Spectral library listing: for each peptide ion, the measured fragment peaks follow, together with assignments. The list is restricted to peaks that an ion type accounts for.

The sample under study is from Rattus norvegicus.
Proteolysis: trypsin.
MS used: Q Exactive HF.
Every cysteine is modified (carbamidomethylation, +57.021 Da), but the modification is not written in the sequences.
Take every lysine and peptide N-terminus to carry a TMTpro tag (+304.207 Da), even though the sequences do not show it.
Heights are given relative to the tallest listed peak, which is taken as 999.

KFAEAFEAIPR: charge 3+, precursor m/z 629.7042
120.081 77 immonium F
158.092 32 y1-17
175.119 96 y1
255.145 206 y2-17
272.172 203 y2
305.215 62 tag ion
348.155 38 internal-FAE
456.293 264 y4
585.335 41 y5
709.522 35 a1
732.404 78 y6
737.516 73 b1
803.441 273 y7
884.584 45 b2
932.484 117 y8
955.622 33 b3
1003.521 165 y9
1084.665 157 b4
1150.590 362 y10
1155.701 202 b5
1302.771 183 b6
1403.820 50 a7
1431.813 443 b7
1502.850 299 b8
1887.098 999 parent
How sure: very high, 99%

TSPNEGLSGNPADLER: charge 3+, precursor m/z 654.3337
175.119 275 y1
212.103 139 internal-PN
284.124 110 internal-PAD
287.135 45 y2-17
305.214 67 tag ion
341.145 83 internal-PNE
398.167 47 internal-PNEG
406.262 191 b1
417.245 303 y3
475.284 236 b2-18
493.294 679 b2
532.273 124 y4
562.352 62 a3
603.310 141 y5
676.395 42 a4
683.336 72 y6-17
700.363 999 y6
704.390 448 b4
797.376 48 y7-17
814.405 194 y7
816.405 84 b5-17
833.432 335 b5
854.399 52 y8-17
871.426 686 y8
873.426 105 b6-17
890.453 947 b6
941.435 72 y9-17
958.458 974 y9
975.544 43 a7
1003.539 105 b7
1071.545 145 y10
1128.564 234 y11
How sure: very high, 99%

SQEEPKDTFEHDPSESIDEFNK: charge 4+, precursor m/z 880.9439
110.071 87 immonium H
120.081 48 immonium F
253.093 45 internal-HD
305.214 56 tag ion
401.167 28 internal-PSES
451.320 139 y1
565.363 230 y2
629.278 30 internal-PSESID
649.348 57 b3
712.431 196 y3
778.390 106 b4
823.461 46 y4-18
841.474 136 y4
956.500 261 y5
1069.585 59 y6
1156.617 82 y7
1307.745 51 b6
1422.771 159 b7
1451.729 33 y10-18
1469.744 145 y10
1523.819 78 b8
1642.895 40 a9
1670.889 106 b9
1771.936 53 a10
1799.930 344 b10
1908.994 76 a11
1936.990 186 b11
2034.005 82 b12-18
2052.016 999 b12
2149.070 37 b13
2218.084 51 b14-18
2236.103 75 b14
2347.132 79 b15-18
2365.143 188 b15
2434.165 287 b16-18
2452.174 169 b16
2537.264 34 a17
2547.249 61 b17-18
2565.256 34 b17
2680.285 294 b18
2791.317 28 b19-18
2809.327 154 b19
3070.431 36 b21
How sure: very high, 99%